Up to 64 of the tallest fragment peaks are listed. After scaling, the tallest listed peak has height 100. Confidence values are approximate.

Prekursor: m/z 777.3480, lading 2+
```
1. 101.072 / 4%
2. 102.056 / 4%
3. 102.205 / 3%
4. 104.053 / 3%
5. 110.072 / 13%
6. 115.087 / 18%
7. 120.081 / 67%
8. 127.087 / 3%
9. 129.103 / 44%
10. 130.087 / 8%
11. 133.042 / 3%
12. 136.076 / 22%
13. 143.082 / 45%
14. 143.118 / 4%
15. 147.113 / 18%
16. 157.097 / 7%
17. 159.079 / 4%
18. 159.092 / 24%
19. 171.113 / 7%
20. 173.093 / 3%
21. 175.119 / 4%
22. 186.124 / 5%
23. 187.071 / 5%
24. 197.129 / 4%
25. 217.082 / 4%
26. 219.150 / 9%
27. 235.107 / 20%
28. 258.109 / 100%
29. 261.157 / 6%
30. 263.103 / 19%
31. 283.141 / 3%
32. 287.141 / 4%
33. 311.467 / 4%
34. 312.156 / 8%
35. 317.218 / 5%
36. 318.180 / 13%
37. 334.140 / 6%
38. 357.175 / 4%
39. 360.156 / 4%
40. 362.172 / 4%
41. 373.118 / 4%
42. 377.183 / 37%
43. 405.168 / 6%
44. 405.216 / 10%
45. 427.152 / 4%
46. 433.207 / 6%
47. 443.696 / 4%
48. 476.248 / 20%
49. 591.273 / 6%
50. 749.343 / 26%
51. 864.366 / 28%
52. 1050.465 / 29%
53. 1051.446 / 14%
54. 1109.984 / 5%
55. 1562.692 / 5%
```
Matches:
* AADFVWDGTDASGNK - 98%
Bond coverage: 11 of 14
Protein: OmpA-like domain-containing protein (HMPREF9195_00885, A0AA87NSX2)
Stretches of unproven order: F4-V5, G8-T9
Assigned peaks: 147.113: y1, 261.157: y2, 318.180: y3, 405.216: y4, 476.248: y5, 591.273: y6, 749.343: y8, 864.366: y9, 1050.465: y10, 143.082: b2, 258.109: b3, 129.103: y1-H2O, 130.087: y1-NH3, 115.087: a2, 159.079: int. GT, 187.071: int. AD, 217.082: int. TD, 235.107: int. DF-CO, 263.103: int. DF, 334.140: int. ADF, 362.172: int. DFV, 433.207: int. ADFV, 120.081: imm F, 159.092: imm W

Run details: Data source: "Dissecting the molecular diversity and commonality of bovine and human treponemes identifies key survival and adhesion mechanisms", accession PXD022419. Proteins were cut into peptides with trypsin. Instrument = Q Exactive.